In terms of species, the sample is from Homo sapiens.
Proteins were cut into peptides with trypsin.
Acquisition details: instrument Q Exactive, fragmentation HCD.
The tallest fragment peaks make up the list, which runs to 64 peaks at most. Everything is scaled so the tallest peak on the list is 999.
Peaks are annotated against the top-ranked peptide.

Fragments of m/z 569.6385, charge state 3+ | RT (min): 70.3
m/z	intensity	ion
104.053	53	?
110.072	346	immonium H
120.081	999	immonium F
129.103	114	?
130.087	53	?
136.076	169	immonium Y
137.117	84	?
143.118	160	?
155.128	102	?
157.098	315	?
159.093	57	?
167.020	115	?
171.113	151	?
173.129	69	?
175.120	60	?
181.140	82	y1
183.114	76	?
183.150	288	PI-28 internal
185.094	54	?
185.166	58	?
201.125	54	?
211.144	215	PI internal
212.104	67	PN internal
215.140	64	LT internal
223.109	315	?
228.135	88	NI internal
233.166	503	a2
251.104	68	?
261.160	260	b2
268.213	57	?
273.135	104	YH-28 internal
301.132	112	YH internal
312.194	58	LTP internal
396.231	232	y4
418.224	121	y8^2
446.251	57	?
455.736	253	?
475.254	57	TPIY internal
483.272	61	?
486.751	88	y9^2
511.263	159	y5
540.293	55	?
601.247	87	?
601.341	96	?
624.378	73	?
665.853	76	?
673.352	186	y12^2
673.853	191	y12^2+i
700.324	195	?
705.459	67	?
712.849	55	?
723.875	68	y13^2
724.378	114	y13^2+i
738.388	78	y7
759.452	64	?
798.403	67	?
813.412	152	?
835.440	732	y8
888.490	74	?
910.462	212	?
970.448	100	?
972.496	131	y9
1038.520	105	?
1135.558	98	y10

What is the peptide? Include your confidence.
- FLTPIYHPNIDSAGR[+6.0201], probability 99%

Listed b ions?
b2.